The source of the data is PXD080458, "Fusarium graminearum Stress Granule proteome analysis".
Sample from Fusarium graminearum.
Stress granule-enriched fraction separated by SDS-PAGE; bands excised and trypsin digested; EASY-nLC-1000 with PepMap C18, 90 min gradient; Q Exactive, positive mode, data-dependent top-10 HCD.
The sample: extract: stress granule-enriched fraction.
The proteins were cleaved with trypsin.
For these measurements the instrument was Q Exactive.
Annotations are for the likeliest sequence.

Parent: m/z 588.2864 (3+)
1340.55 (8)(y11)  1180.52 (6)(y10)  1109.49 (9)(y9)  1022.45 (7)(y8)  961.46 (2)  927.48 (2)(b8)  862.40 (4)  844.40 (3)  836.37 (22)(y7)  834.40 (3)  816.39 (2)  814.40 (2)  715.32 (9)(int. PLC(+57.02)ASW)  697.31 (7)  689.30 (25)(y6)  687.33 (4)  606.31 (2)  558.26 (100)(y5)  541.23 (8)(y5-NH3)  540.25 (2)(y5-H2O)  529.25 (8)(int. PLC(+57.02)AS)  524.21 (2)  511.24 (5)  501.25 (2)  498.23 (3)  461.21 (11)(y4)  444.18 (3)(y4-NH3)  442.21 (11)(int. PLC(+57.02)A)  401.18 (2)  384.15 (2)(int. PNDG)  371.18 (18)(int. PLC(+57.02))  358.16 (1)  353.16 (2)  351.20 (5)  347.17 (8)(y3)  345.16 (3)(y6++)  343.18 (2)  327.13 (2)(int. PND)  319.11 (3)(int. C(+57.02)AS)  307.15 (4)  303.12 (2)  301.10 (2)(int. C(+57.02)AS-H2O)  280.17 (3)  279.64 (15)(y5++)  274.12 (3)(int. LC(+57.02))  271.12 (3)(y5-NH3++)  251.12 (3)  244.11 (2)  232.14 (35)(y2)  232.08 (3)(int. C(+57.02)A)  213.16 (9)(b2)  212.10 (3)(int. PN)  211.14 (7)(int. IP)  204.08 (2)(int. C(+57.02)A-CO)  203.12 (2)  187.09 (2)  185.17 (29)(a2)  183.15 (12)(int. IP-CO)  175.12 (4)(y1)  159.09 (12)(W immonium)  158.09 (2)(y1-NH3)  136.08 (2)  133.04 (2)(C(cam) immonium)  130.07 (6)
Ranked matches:
- VIPLC(+57.02)ASWFMPNDGR | near certain
PTMs: carbamidomethylation on C5
Calculated mass: 1761.8331 Da
Precursor error: +2.4 ppm
Backbone bonds with an ion: 12 of 14
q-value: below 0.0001
Protein: Rhodanese domain-containing protein (FUG_LOCUS289738, A0A2H3GCZ0)
Position in protein: 60-74
Measured neutral mass: 1761.837 Da